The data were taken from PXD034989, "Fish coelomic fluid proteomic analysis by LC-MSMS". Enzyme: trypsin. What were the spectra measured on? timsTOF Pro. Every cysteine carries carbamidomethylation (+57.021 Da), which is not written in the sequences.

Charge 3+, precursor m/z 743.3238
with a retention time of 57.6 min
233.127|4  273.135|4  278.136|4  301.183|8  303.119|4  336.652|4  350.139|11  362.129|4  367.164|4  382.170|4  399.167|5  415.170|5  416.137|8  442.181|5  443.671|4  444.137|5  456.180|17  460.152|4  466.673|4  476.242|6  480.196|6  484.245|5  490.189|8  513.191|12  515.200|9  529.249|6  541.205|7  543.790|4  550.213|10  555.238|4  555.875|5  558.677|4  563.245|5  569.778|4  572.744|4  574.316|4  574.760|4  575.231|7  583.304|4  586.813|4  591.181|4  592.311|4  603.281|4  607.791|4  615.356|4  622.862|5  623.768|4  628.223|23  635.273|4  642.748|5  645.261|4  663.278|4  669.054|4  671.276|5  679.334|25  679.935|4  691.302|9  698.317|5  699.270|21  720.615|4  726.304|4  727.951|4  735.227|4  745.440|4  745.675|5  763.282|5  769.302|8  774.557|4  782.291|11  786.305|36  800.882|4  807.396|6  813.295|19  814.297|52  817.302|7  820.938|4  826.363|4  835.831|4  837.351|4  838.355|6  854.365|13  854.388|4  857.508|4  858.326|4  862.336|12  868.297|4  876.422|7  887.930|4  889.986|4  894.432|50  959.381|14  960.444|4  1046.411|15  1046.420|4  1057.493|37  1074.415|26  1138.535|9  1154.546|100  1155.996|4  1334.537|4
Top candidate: DPHMM[Oxidation]WPYPYSQSQYPGK
Posterior probability: 55%
Alternatives: DPHM[Oxidation]MWPYPYSQSQYPGK (confidence 40%)
Too few site-determining ions to place the modification firmly.
From protein: Titin-like isoform X1 (LOC113114497, A0A6P6QUP5)
Interpreted peaks (first sequence): y3 at 301.183 | b7++ at 456.180 | int PHMM[Oxidation] at 513.191 | y9++ at 529.249 | int PYSQS at 563.245 | y5 at 592.311 | b5 at 628.223 | y6 at 679.334 | int PYSQSQ at 691.302 | int PHMM[Oxidation]W at 699.270 | a6 at 786.305 | y13++ at 800.882 | y7 at 807.396 | b6 at 814.297 | y8-H2O at 876.422 | y8 at 894.432 | a8 at 1046.420 | y9 at 1057.493 | b8 at 1074.415 | y10 at 1154.546 | b10 at 1334.537